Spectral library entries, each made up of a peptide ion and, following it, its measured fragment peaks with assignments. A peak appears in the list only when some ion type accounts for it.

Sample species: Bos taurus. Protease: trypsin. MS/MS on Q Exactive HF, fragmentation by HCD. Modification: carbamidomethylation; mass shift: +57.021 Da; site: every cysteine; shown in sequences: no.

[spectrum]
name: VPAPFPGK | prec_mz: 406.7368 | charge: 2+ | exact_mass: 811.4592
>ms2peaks
120.081; 100 [F immonium]
147.113; 29 [y1]
301.187; 20 [y3]
129.102; 18 [y1-H2O]
545.307; 12 [y5]
197.128; 10 [b2]
130.087; 8 [y1-NH3]
616.345; 5 [y6]
357.202; 4 [y7++]
713.391; 4 [y7]
169.134; 4 [a2]
204.136; 3 [y2]
430.243; 3 [y4-H2O]
273.158; 3 [y5++]
Reliability: secure

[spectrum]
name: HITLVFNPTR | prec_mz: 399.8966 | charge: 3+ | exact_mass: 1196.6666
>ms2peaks
120.081; 100 [F immonium]
110.071; 46 [H immonium]
175.119; 43 [y1]
373.218; 24 [y3]
564.340; 20 [b5]
251.153; 16 [b2]
487.264; 12 [y4]
634.333; 11 [y5]
465.281; 11 [b4]
223.156; 8 [a2]
187.113; 7 [y3++]
Reliability: secure

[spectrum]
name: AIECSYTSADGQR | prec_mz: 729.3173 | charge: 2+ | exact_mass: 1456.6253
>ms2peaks
734.340; 100 [y7]
157.134; 97 [a2]
984.439; 90 [y9]
175.119; 70 [y1]
1144.467; 67 [y10]
185.128; 62 [b2]
360.199; 58 [y3]
897.406; 49 [y8]
1273.503; 47 [y11]
633.295; 43 [y6]
314.170; 19 [b3]
546.261; 17 [y5]
475.228; 14 [y4]
1255.491; 13 [y11-H2O]
133.042; 13 [C(cam) immonium]
272.070; 11 [EC-H2O internal]
290.079; 9 [EC internal]
248.069; 8 [CS internal]
Reliability: secure